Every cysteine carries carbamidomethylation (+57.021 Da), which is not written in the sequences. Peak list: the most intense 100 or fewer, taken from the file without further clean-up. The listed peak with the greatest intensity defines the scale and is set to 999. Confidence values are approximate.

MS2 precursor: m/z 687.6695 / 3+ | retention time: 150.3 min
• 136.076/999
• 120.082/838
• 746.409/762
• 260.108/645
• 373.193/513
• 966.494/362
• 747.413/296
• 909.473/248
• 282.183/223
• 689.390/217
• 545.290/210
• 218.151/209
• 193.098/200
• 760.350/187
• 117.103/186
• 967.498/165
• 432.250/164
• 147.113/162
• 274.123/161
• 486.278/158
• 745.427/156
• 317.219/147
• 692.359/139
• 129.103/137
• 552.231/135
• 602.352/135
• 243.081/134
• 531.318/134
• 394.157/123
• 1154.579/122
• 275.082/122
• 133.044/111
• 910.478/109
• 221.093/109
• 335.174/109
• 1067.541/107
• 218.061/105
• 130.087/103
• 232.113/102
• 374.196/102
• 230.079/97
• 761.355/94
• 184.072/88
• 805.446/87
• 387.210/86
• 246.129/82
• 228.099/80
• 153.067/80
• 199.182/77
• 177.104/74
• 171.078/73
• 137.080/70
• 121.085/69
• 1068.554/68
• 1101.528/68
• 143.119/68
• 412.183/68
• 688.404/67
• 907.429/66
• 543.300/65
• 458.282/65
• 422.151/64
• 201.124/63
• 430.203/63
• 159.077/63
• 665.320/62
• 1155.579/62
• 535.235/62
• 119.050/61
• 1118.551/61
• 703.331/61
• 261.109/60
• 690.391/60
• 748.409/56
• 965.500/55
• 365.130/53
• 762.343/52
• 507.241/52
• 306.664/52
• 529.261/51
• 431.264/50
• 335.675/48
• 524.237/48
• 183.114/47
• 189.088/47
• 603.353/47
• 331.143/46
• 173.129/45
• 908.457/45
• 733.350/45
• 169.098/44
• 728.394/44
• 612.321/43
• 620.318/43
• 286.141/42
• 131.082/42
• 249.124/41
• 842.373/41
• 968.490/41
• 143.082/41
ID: VCLIGCGFSTGYGSAVN(+0.98)VAK (0.99)
Modifications: deamidation on N17
Peak assignments: 147.113: y1+, 218.151: y2+, 317.219: y3+, 432.250: y4+, 531.318: y5+, 602.352: y6+, 689.390: y7+, 746.409: y8+, 909.473: y9+, 966.494: y10+, 1067.541: y11+, 1154.579: y12+, 260.108: b2+, 373.193: b3+, 486.278: b4+, 543.300: b5+, 703.331: b6+, 760.350: b7+, 907.429: b8+, 129.103: y1-H2O+, 130.087: y1-NH3+, 201.124: y2-NH3+, 728.394: y8-H2O+, 232.113: a2+, 458.282: a4+, 131.082: int(TG-CO), 159.077: int(TG), 171.078: int(ST-H2O), 189.088: int(ST), 193.098: int(GY-CO), 218.061: int(GC), 221.093: int(GY), 246.129: int(CL-CO), 274.123: int(CL), 275.082: int(GCG), 286.141: int(AVN(+0.98)), 331.143: int(IGC), 365.130: int(CGF), 387.210: int(CLI), 422.151: int(GCGF), 120.082: immonium F, 133.044: immonium C(cam), 136.076: immonium Y, 121.085: immonium F isotope, 137.080: immonium Y isotope, 261.109: b2+ isotope, 374.196: b3+ isotope, 603.353: y6+ isotope, 690.391: y7+ isotope, 747.413: y8+ isotope, 761.355: b7+ isotope, 910.478: y9+ isotope, 967.498: y10+ isotope, 1155.579: y12+ isotope

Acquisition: Sample origin: Homo sapiens. Sample details: method: Q Exactive, LC-MS/MS. Digestion was done with trypsin. Peptides were fragmented with HCD.